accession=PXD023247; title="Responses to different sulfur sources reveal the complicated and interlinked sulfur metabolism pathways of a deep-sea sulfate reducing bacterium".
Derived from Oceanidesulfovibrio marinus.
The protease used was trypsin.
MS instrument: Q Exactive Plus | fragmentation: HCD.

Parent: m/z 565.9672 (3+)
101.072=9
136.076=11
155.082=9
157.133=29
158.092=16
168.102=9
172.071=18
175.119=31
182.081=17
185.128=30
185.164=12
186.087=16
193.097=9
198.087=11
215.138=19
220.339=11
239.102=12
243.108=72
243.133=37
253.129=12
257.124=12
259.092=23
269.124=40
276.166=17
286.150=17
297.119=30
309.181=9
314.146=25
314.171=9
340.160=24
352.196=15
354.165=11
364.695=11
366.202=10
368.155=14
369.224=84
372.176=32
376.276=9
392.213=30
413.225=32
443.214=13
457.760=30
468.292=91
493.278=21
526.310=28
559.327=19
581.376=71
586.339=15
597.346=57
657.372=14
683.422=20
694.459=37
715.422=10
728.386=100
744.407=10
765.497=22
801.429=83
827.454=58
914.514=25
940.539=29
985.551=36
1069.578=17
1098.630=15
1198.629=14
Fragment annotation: y_1+ +R at 175.119, y_2+ +T at 276.166, y_3+ +H at 413.225, y_4+ +L at 526.310, y_5+ +A at 597.346, y_6+ +M at 728.386, y_6++ at 364.695, y_7+ +V at 827.454, y_8+ +L at 940.539, y_9+ +E at 1069.578, y_10+ +E at 1198.629, b_3+ +AGN at 243.108, b_4+ +A at 314.146, y_1-NH3+ at 158.092, b_4-NH3+ at 297.119, b_5-NH3+ at 368.155, a_2+ at 101.072, a_4+ at 286.150, internal NAA at 257.124, internal ALE at 314.171, internal LHT at 352.196, internal LEE-H2O at 354.165, internal LEE at 372.176, internal ALEE at 443.214
Leading candidate: AGNAALEELVMALHTR, confident, 99%
Modifications: none; Monoisotopic mass: 1694.8774 Da; Error: +1.4 ppm; Share of listed intensity explained: 40%; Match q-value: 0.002; Protein: 2-isopropylmalate synthase (leuA, A0A6P1ZK87); Organism: Oceanidesulfovibrio marinus